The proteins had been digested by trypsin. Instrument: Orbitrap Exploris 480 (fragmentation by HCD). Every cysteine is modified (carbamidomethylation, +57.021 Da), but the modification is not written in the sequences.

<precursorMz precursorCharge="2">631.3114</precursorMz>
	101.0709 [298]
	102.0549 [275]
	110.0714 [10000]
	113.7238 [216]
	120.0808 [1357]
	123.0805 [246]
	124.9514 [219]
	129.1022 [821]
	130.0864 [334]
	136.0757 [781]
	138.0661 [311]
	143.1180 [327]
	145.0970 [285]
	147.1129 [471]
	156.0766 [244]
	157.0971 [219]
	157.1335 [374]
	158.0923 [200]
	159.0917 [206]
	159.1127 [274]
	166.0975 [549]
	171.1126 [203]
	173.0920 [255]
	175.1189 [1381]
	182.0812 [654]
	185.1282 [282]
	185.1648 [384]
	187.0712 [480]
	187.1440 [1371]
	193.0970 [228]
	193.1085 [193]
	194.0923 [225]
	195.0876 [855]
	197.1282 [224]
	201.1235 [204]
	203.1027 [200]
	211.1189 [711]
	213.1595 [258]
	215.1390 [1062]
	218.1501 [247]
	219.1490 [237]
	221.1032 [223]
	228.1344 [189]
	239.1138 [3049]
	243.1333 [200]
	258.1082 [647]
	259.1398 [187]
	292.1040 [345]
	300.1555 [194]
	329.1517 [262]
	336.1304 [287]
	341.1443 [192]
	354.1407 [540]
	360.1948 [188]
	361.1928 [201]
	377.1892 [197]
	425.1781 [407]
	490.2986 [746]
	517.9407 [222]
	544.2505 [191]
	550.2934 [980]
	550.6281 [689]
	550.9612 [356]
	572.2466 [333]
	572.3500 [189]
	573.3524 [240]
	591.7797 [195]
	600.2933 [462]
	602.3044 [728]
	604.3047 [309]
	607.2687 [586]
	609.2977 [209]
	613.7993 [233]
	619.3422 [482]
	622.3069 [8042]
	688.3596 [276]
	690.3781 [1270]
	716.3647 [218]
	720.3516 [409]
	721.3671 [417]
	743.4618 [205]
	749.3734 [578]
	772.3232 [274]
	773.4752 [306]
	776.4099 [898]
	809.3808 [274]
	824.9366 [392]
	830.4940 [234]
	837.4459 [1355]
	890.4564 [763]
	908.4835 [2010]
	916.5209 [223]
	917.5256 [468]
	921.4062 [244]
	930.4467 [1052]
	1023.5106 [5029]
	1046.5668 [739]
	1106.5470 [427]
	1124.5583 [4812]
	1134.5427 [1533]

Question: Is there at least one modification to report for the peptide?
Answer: No, there is none to report.

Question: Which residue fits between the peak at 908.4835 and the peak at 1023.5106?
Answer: The residue mass of aspartate (D) is 115.0269, which matches the gap of 115.0271.

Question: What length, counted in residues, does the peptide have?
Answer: It has 11 residues.

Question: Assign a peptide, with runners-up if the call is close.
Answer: HTDAFAELTTR
Conf.: firm
Runners-up: n/a

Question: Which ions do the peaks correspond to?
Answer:
175.1189  y1
490.2986  y4
619.3422  y5
690.3781  y6
837.4459  y7
908.4835  y8
1023.5106  y9
1124.5583  y10
239.1138  b2
354.1407  b3
425.1781  b4
572.2466  b5
772.3232  b7
544.2505  b10(2+)
158.0923  y1-NH3
259.1398  y2-NH3
1106.5470  y10-H2O
221.1032  b2-H2O
336.1304  b3-H2O
211.1189  a2
622.3069  parent-H2O(2+)
187.0712  DA internal
187.1440  LT-CO internal
197.1282  LT-H2O internal
203.1027  TT internal
215.1390  LT internal
243.1333  EL internal
102.0549  imm E
110.0714  imm H
120.0808  imm F

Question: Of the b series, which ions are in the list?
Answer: b2, b3, b4, b5, b7 and b10.

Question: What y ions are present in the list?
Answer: y1, y4, y5, y6, y7, y8, y9 and y10.

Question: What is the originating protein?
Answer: Isoleucine--tRNA ligase (ileS, A0AA37C4W3, Streptomyces albidoflavus), residues 135 to 145.